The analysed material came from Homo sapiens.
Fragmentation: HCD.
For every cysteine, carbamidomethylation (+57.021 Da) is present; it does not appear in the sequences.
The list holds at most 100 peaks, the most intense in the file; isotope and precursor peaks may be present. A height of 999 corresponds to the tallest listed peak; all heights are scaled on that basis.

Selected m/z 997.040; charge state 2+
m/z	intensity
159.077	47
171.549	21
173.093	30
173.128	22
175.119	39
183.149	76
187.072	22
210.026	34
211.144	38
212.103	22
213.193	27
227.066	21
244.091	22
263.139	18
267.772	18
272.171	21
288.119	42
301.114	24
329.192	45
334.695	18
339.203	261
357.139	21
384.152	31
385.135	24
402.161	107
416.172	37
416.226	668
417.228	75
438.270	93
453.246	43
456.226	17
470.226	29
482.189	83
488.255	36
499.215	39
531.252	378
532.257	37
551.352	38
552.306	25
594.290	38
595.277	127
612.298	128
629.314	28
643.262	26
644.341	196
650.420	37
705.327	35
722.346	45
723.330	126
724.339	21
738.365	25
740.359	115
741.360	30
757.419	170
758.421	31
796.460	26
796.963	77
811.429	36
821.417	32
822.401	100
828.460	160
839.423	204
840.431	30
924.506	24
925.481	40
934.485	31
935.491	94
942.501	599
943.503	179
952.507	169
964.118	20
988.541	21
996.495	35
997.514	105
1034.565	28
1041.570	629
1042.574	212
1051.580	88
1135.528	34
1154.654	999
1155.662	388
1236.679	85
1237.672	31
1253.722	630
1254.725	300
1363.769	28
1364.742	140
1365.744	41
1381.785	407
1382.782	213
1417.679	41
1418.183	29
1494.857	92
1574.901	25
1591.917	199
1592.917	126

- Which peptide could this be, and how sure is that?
  TGENPLQVLVNAIIN[+0.9840]SGPR
Probability correct: 99%
Other contenders: n/a

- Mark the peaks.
  y1 = 175.119; y2 = 272.171; y3 = 329.192; y4 = 416.226; y5 = 531.252; y6 = 644.341; y7 = 757.419; y8 = 828.460; y9 = 942.501; y10 = 1041.570; y11 = 1154.654; y12 = 1253.722; y13 = 1381.785; y14 = 1494.857; y15 = 1591.917; y15^2+ = 796.460; b2 = 159.077; b3 = 288.119; b4 = 402.161; b5 = 499.215; b6 = 612.298; b7 = 740.359; b8 = 839.423; b9 = 952.507; b10 = 1051.580; y8-NH3 = 811.429; y9-NH3 = 925.481; y13-H2O = 1363.769; y13-NH3 = 1364.742; y15-NH3 = 1574.901; b4-H2O = 384.152; b4-NH3 = 385.135; b5-NH3 = 482.189; b6-H2O = 594.290; b6-NH3 = 595.277; b7-H2O = 722.346; b7-NH3 = 723.330; b8-H2O = 821.417; b8-NH3 = 822.401; b9-NH3 = 935.491; int PL-CO = 183.149; int GE = 187.072; int PL = 211.144; int NP = 212.103; int EN = 244.091; int GEN = 301.114; int PLQ = 339.203; int N[+0.9840]SGP = 357.139; int PLQV = 438.270; int NPLQ = 453.246; int PLQVL = 551.352; int PLQVLV = 650.420; y4 isotope = 417.228; y5 isotope = 532.257; b7-NH3 isotope = 724.339; b7 isotope = 741.360; y7 isotope = 758.421; b8 isotope = 840.431; y9 isotope = 943.503; y10 isotope = 1042.574; y11 isotope = 1155.662; y12 isotope = 1254.725; y13-NH3 isotope = 1365.744; y13 isotope = 1382.782; y15 isotope = 1592.917

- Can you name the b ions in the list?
  b2, b3, b4, b5, b6, b7, b8, b9 and b10.

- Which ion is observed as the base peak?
  The ion observed at m/z 1154.654 is y11. It represents the last 11 residues (LVNAIINSGPR), charge 1+.